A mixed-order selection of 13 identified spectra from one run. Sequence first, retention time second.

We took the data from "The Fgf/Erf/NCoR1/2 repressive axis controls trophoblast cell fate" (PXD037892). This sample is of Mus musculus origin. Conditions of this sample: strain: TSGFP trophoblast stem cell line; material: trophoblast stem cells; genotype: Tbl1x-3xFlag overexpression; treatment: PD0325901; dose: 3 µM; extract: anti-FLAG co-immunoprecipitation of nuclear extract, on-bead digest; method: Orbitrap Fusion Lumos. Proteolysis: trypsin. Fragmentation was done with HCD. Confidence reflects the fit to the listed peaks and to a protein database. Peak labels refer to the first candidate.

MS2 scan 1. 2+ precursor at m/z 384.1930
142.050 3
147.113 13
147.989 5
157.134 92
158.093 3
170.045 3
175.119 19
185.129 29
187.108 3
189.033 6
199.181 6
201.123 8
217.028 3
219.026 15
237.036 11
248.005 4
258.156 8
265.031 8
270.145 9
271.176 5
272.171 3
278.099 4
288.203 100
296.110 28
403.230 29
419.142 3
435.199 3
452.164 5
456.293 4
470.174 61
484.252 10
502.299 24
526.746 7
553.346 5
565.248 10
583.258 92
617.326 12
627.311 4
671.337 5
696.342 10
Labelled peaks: 147.113 is y1+ +K, 296.110 is y2+ +C(+45.99), 470.174 is y4+ +SS, 583.258 is y5+ +L, 696.342 is y6+ +L, 185.129 is b2+ +AL, 278.099 is y2-H2O+, 452.164 is y4-H2O+, 565.248 is y5-H2O+, 157.134 is a2+, 201.123 is int. LS, 219.026 is int. SC(+45.99)-H2O, 237.036 is int. SC(+45.99)
Best hit: ALLSSC(+45.99)K, probability 0.99
RT (min): 72.3

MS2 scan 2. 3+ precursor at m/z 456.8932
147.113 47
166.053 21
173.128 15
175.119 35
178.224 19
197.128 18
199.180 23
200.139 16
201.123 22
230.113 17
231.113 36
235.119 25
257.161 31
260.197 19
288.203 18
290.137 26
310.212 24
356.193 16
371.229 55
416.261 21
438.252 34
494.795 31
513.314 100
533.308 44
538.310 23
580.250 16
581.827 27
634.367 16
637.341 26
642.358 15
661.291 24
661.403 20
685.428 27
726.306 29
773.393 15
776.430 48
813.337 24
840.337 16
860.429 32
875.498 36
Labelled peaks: 147.113 is y1+ +K, 533.308 is y5+, 661.403 is y6+ +K, 776.430 is y7+ +D, 875.498 is y8+ +V, 438.252 is y8++, 494.795 is y9++ +L, 538.310 is y10++ +S, 581.827 is y11++ +S, 200.139 is y2-H2O+, 201.123 is y2-NH3+
Best hit: C(+45.99)GSSLVDKPFAAK, probability 0.99
RT (min): 76.6

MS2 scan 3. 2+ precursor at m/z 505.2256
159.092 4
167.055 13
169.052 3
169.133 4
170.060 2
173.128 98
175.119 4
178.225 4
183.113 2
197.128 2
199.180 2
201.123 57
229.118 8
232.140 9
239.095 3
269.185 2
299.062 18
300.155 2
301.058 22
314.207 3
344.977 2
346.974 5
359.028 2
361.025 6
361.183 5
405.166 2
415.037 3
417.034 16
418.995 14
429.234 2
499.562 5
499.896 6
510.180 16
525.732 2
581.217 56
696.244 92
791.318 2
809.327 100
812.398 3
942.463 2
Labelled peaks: 175.119 is y1+ +R, 232.140 is y2+ +G, 361.183 is y3+ +E, 510.180 is y4+ +C(+45.99), 581.217 is y5+ +A, 696.244 is y6+ +D, 809.327 is y7+ +L, 405.166 is y7++, 201.123 is b2+ +SL, 314.207 is b3+ +L, 429.234 is b4+ +D, 791.318 is y7-H2O+, 183.113 is b2-H2O+, 173.128 is a2+, 229.118 is int. LD, 300.155 is int. LDA
Best hit: SLLDAC(+45.99)EGR, probability 0.99
RT (min): 125.7

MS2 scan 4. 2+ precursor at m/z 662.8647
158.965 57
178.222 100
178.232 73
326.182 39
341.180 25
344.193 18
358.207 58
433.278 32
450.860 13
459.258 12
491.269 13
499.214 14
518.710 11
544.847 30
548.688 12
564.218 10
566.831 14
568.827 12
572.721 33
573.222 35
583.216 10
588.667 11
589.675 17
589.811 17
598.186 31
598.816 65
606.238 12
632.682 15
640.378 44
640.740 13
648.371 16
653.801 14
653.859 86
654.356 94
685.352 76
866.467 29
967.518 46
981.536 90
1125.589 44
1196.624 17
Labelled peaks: 358.207 is y3+ +PNK, 459.258 is y4+ +T, 685.352 is y6+ +PE, 981.536 is y9+ +PAK, 491.269 is y9++, 1125.589 is y11+ +GS, 1196.624 is y12+ +A, 598.816 is y12++, 344.193 is b4+, 640.378 is b7+ +PAK, 866.467 is b9+ +PE, 967.518 is b10+ +T, 589.811 is b12++ +PN, 341.180 is y3-NH3+, 326.182 is b4-H2O+, 653.859 is parent-H2O++, 654.356 is parent-NH3++
Best hit: KAGSPAKPETPNK, probability 0.99
RT (min): 12.3

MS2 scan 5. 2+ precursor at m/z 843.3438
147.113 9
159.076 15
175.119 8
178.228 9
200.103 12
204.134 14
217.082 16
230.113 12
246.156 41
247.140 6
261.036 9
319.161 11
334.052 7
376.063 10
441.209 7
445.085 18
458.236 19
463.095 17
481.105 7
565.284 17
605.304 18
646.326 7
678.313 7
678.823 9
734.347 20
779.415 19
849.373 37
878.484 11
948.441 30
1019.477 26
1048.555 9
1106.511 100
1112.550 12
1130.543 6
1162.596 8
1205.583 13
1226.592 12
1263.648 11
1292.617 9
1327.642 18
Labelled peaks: 175.119 is y1+ +R, 246.156 is y2+ +A, 458.236 is y4+ +PD, 605.304 is y5+ +F, 734.347 is y6+ +E, 849.373 is y7+ +D, 948.441 is y8+ +V, 1019.477 is y9+ +A, 1106.511 is y10+ +S, 1205.583 is y11+ +V, 1292.617 is y12+ +S, 481.105 is b4+, 441.209 is y4-NH3+, 261.036 is b2-H2O+, 376.063 is b3-H2O+, 463.095 is b4-H2O+, 159.076 is int. SA
Best hit: EC(+45.99)DSVSAVDEFPDAR, probability 0.99
RT (min): 119.0

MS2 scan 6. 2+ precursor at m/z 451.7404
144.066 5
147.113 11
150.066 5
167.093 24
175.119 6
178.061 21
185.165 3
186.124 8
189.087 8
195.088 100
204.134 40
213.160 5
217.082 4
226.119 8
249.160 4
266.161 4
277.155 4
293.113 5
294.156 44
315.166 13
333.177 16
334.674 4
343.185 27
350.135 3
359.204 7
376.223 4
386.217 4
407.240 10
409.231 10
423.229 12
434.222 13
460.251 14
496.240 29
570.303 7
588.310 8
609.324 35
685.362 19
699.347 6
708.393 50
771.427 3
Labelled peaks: 147.113 is y1+ +K, 204.134 is y2+ +G, 333.177 is y3+ +E, 496.240 is y4+ +Y, 609.324 is y5+ +I, 708.393 is y6+ +V, 423.229 is y7++ +H, 195.088 is b2+ +GH, 294.156 is b3+ +V, 407.240 is b4+ +I, 570.303 is b5+ +Y, 699.347 is b6+ +E, 186.124 is y2-H2O+, 315.166 is y3-H2O+, 167.093 is a2+, 266.161 is a3+, 185.165 is int. VI-CO, 213.160 is int. VI, 249.160 is int. IY-CO, 277.155 is int. IY, 293.113 is int. YE, 350.135 is int. YEG, 376.223 is int. VIY
Best hit: GHVIYEGK, probability 0.99
RT (min): 23.4

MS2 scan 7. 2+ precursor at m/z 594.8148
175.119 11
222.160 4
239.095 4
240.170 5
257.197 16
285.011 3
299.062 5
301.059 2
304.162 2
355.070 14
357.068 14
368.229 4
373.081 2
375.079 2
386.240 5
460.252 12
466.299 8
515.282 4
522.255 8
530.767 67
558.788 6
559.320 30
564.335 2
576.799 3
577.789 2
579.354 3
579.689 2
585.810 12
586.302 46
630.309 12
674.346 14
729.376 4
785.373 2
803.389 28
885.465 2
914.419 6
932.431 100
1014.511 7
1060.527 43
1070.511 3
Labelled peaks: 175.119 is y1+ +R, 304.162 is y2+ +E, 460.252 is y4+ +GV, 559.320 is y5+ +V, 674.346 is y6+ +D, 803.389 is y7+ +E, 932.431 is y8+ +E, 1060.527 is y9+ +K, 530.767 is y9++, 257.197 is b2+ +KK, 386.240 is b3+ +E, 515.282 is b4+ +E, 630.309 is b5+ +D, 729.376 is b6+ +V, 885.465 is b8+ +GV, 1014.511 is b9+ +E, 785.373 is y7-H2O+, 914.419 is y8-H2O+, 522.255 is y9-NH3++, 240.170 is b2-NH3+, 368.229 is b3-H2O+, 585.810 is parent-H2O++, 586.302 is parent-NH3++
Best hit: KKEEDVGVER, probability 0.99
RT (min): 14.6

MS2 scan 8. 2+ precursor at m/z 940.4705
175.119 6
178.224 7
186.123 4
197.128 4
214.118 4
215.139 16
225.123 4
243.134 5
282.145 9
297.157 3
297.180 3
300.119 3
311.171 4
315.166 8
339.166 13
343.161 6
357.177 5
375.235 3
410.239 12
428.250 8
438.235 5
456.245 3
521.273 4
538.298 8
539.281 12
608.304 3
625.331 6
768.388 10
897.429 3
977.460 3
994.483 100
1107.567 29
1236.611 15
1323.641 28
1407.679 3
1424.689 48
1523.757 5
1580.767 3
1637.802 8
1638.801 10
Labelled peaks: 175.119 is y1+ +R, 375.235 is y3+ +SL, 538.298 is y4+ +Y, 768.388 is y6+ +TE, 897.429 is y7+ +E, 994.483 is y8+ +P, 1107.567 is y9+ +L, 1236.611 is y10+ +E, 1323.641 is y11+ +S, 1424.689 is y12+ +T, 1523.757 is y13+ +V, 1580.767 is y14+ +G, 1637.802 is y15+ +G, 243.134 is b2+ +EI, 357.177 is b4+ +GG, 456.245 is b5+ +V, 521.273 is y4-NH3+, 977.460 is y8-NH3+, 225.123 is b2-H2O+, 282.145 is b3-H2O+, 339.166 is b4-H2O+, 438.235 is b5-H2O+, 539.281 is b6-H2O+, 215.139 is a2+, 428.250 is a5+, 214.118 is int. GGV, 315.166 is int. GGVT, 1638.801 is y15+ isotope
Best hit: EIGGVTSELPETEYSLR, probability 0.99
RT (min): 126.0

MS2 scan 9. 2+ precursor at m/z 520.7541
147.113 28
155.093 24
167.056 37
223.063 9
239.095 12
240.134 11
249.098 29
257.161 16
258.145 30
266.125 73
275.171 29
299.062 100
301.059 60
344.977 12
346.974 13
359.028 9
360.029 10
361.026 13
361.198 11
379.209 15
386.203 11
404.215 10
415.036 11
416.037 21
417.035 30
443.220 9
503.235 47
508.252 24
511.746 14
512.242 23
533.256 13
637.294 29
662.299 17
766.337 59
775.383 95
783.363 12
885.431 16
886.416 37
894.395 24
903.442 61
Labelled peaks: 147.113 is y1+ +K, 275.171 is y2+ +Q, 404.215 is y3+ +E, 533.256 is y4+ +E, 662.299 is y5+ +E, 775.383 is y6+ +L, 903.442 is y7+ +Q, 266.125 is b2+ +HQ, 379.209 is b3+ +L, 508.252 is b4+ +E, 637.294 is b5+ +E, 766.337 is b6+ +E, 894.395 is b7+ +Q, 257.161 is y2-H2O+, 258.145 is y2-NH3+, 386.203 is y3-H2O+, 885.431 is y7-H2O+, 886.416 is y7-NH3+, 443.220 is y7-H2O++, 249.098 is b2-NH3+, 361.198 is b3-H2O+, 511.746 is parent-H2O++, 512.242 is parent-NH3++
Best hit: HQLEEEQK, probability 0.99
RT (min): 12.0

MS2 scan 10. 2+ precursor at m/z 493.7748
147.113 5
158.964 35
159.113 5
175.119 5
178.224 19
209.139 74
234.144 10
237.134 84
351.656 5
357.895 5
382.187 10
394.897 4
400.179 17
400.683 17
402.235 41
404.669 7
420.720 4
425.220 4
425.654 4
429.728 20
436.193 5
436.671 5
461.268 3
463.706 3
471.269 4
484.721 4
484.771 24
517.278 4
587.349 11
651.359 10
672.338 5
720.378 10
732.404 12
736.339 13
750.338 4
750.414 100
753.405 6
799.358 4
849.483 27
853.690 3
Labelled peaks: 147.113 is y1+ +K, 234.144 is y2+ +S, 402.235 is y4+ +PA, 587.349 is y6+ +GK, 750.414 is y7+ +Y, 849.483 is y8+ +V, 237.134 is b2+ +HV, 753.405 is b7+, 420.720 is b8++ +S, 732.404 is y7-H2O+, 382.187 is b3-H2O+, 209.139 is a2+, 484.771 is parent-H2O++
Best hit: HVYGKPASK, probability 0.99
RT (min): 8.7

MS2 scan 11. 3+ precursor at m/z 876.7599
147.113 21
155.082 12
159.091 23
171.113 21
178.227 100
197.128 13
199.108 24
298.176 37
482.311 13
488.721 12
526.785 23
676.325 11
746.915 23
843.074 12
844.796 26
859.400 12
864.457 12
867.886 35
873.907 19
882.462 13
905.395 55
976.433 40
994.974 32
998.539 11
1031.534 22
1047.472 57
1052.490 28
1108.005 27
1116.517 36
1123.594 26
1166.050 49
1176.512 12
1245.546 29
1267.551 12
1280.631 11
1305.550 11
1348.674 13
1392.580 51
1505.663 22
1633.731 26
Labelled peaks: 147.113 is y1+ +K, 676.325 is y5+, 905.395 is y8+ +GGD, 976.433 is y9+ +A, 488.721 is y9++, 1047.472 is y10+ +A, 1176.512 is y11+ +E, 1305.550 is y12+ +E, 1392.580 is y13+ +S, 1505.663 is y14+ +L, 1633.731 is y16+ +GA, 873.907 is y17++ +L, 994.974 is y19++ +LE, 1052.490 is y20++ +D, 1116.517 is y21++ +Q, 1166.050 is y22++ +V, 843.074 is y24+++ +PV, 199.108 is b2+ +TP, 298.176 is b3+ +V, 882.462 is b8+, 1123.594 is b11+ +LGA, 1108.005 is y21-NH3++, 171.113 is a2+, 197.128 is int. PV
Best hit: TPVVQDLELGALSEEAAGGDEDREK, probability 0.99
RT (min): 132.6

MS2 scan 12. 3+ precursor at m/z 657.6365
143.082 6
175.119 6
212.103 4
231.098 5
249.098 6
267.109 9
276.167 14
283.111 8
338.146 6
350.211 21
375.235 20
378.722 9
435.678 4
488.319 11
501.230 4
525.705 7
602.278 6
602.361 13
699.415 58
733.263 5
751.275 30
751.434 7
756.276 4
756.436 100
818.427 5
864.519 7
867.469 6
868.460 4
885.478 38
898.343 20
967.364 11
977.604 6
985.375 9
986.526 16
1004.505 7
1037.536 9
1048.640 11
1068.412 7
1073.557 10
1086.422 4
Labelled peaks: 175.119 is y1+ +R, 276.167 is y2+ +T, 375.235 is y3+ +V, 488.319 is y4+ +L, 602.361 is y5+ +N, 699.415 is y6+ +P, 350.211 is y6++, 756.436 is y7+ +G, 378.722 is y7++, 885.478 is y8+ +E, 986.526 is y9+ +T, 1073.557 is y10+ +S, 143.082 is b2+ +AA, 501.230 is b5+ +DKD, 602.278 is b6+ +T, 751.275 is b7+ +C(+45.99), 898.343 is b8+ +F, 985.375 is b9+ +S, 1086.422 is b10+ +T, 867.469 is y8-H2O+, 868.460 is y8-NH3+, 733.263 is b7-H2O+, 967.364 is b9-H2O+, 1068.412 is b10-H2O+, 212.103 is int. PN, 231.098 is int. TE
Best hit: AADKDTC(+45.99)FSTEGPNLVTR, probability 0.99
RT (min): 103.4

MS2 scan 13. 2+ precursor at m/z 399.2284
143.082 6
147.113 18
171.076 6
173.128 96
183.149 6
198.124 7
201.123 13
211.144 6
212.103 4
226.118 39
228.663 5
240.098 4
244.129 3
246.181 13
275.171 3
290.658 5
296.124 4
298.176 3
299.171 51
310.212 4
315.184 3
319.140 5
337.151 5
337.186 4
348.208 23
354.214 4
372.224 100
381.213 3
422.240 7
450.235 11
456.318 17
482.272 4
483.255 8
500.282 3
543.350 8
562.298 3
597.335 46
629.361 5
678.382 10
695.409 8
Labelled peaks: 147.113 is y1+ +K, 275.171 is y2+ +Q, 372.224 is y3+ +P, 500.282 is y4+ +Q, 597.335 is y5+ +P, 299.171 is y5++, 201.123 is b2+ +SL, 298.176 is b3+ +P, 354.214 is y3-H2O+, 482.272 is y4-H2O+, 483.255 is y4-NH3+, 290.658 is y5-NH3++, 173.128 is a2+, 183.149 is int. LP-CO, 198.124 is int. PQ-CO, 211.144 is int. LP, 226.118 is int. PQ
Best hit: SLPQPQK, probability 0.98
RT (min): 29.4